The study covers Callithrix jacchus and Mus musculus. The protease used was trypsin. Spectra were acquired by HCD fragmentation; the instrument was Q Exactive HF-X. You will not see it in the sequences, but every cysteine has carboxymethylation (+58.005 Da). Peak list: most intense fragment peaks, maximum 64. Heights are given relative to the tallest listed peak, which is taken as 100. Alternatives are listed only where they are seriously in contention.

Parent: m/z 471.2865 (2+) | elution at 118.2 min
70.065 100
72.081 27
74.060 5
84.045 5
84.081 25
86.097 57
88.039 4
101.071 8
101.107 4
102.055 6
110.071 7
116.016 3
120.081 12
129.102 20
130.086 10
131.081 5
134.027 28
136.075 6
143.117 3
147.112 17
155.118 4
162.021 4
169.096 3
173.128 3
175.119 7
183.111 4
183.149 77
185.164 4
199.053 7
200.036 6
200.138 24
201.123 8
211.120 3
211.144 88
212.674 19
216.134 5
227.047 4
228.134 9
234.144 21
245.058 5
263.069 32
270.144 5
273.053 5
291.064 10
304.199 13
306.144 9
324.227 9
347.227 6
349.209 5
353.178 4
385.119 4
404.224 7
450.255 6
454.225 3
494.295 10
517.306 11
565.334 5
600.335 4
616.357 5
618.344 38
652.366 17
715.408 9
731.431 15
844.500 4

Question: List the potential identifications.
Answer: PLLPATTTK
Est. probability: 99%
Other candidates: none in contention

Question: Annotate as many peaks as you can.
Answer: y1 (147.112), y3 (349.209), y4 (450.255), y6 (618.344), y7 (731.431), b2 (211.144), b3 (324.227), y1-H2O (129.102), y1-NH3 (130.086), y6-H2O (600.335), a2 (183.149), int. PA (169.096), int. PAT (270.144), P immonium (70.065), T immonium (74.060), K-NH3 immonium (84.081), L/I immonium (86.097), K immonium (101.107)

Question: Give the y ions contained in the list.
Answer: y1, y3, y4, y6 and y7.

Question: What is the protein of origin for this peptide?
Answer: PH and SEC7 domain-containing protein 3 (Psd3, Q2PFD7, Mus musculus), residues 907 to 915 (not unique: other genes encoding it, 1).